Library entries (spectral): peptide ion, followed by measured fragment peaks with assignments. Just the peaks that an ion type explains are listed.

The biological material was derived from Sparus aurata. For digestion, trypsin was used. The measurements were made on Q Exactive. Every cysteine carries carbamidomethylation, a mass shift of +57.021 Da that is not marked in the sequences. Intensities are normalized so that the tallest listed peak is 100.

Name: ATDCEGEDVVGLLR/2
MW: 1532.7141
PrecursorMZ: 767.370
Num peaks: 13
155.081 31 b2-H2O
173.091 19 b2
175.118 84 y1
270.106 22 b3-H2O
288.201 20 y2
458.304 37 y4
557.373 22 y5
656.440 24 y6
771.467 33 y7
900.507 20 y8
957.530 100 y9
1086.562 38 y10
1361.620 17 y12
How sure: 0.90

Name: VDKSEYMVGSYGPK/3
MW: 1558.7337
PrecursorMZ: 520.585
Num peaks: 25
127.086 4 internal GP-CO
129.102 31 y1-H2O
130.086 5 y1-NH3
136.075 96 Y immonium
147.112 12 y1
155.081 5 internal GP
187.106 4 a2
217.081 5 internal SE
226.154 7 y2-H2O
244.128 7 internal DK
244.164 27 y2
301.185 30 y3
380.143 8 internal SEY
464.248 13 y4
508.238 4 internal KSEY
551.279 12 y5
559.269 6 b5
590.290 5 y6-H2O
608.300 100 y6
694.336 4 a6
704.320 4 b6-H2O
707.368 51 y7
722.331 23 b6
838.403 13 y8
853.369 13 b7
How sure: 0.99

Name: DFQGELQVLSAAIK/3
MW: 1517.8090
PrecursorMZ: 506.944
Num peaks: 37
120.080 91 F immonium
129.102 38 y1-H2O
130.086 17 y1-NH3
147.112 34 y1
157.133 33 internal AI-CO
159.075 8 internal SA
173.127 11 internal LS-CO
183.112 11 internal LS-H2O
185.128 20 internal AI
186.086 9 internal QG
187.071 11 internal GE
201.122 11 internal LS
230.112 30 internal SAA
235.107 100 a2
242.149 19 internal LQ
254.149 11 internal LSA-H2O
260.195 20 y2
263.102 22 b2
272.160 8 internal LSA
276.133 9 internal FQ
297.118 7 internal QGE-H2O
300.154 7 internal GEL
315.128 12 internal QGE
331.233 17 y3
343.196 28 internal LSAA
391.159 17 b3
402.269 16 y4
428.212 9 internal QGEL
448.180 11 b4
489.301 67 y5
577.222 26 b5
602.384 76 y6
690.306 15 b6
701.452 59 y7
812.486 13 y8-NH3
818.360 8 b7
829.508 10 y8
How sure: 0.99

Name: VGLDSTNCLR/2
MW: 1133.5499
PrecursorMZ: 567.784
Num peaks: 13
86.097 100 L/I immonium
87.055 4 N immonium
88.039 4 D immonium
129.102 56 a2
157.096 18 b2
175.118 21 y1
286.138 5 internal GLD
562.272 7 y4
663.320 8 y5
750.351 26 y6
865.378 31 y7
978.460 5 y8
1035.482 17 y9
How sure: 0.99

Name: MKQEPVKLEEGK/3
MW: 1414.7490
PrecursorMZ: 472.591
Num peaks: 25
101.071 6 Q immonium
102.055 14 E immonium
104.053 21 M immonium
129.102 100 y1-H2O
130.086 13 y1-NH3
147.113 14 y1
186.124 5 y2-H2O
204.134 14 y2
260.142 4 b2
315.165 4 y3-H2O
325.223 3 internal PVK
333.176 4 y3
386.202 4 internal KQE
444.208 5 y4-H2O
450.263 7 y8²⁺
462.217 6 y4
505.779 3 y9-H2O²⁺
569.809 4 y10-H2O²⁺
570.302 7 y10-NH3²⁺
575.302 13 y5
642.859 8 y11²⁺
643.361 9 y11²⁺+i
696.391 3 internal PVKLEE
703.398 9 y6
899.519 13 y8
How sure: 0.99